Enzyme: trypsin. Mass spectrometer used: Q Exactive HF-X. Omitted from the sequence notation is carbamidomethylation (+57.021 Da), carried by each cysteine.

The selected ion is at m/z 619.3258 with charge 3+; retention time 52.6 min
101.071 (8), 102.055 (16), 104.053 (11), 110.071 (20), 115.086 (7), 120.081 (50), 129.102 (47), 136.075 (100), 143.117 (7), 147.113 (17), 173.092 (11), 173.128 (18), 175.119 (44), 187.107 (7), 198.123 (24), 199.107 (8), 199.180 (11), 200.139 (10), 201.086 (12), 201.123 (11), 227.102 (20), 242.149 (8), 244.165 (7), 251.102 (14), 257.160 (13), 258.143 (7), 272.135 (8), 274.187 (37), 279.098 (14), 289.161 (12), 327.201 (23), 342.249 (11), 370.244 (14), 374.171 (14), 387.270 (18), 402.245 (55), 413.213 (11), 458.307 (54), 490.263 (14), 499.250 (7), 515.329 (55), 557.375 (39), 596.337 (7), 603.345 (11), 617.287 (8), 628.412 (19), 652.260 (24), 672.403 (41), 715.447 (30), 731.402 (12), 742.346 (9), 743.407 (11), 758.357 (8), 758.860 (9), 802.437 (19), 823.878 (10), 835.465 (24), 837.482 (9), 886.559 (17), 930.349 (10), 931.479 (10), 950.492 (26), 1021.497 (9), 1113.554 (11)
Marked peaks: 175.119 is y(1); 274.187 is y(2); 387.270 is y(3); 458.307 is y(4); 557.375 is y(5); 672.403 is y(6); 835.465 is y(7); 950.492 is y(8); 1113.554 is y(9); 200.139 is b(2); 257.160 is b(3); 370.244 is b(4); 596.337 is b(6); 743.407 is b(7); 1021.497 is b(9); 342.249 is a(4); 199.107 is internal PE-CO; 227.102 is internal PE; 251.102 is internal YD-CO; 279.098 is internal YD; 374.171 is internal PEF; 652.260 is internal PEFYD; 102.055 is imm. E; 136.075 is imm. Y
Matches:
  AKGIPEFYDYDVALVR (prob. 99%)
PTMs: none
Chemical formula: C87H130N20O25
Mass error: +2.1 ppm
Bond coverage: 13 of 15
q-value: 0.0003
Neutral mass: 1854.956 Da
Residues the ladder does not order: A1-K2, P5-E6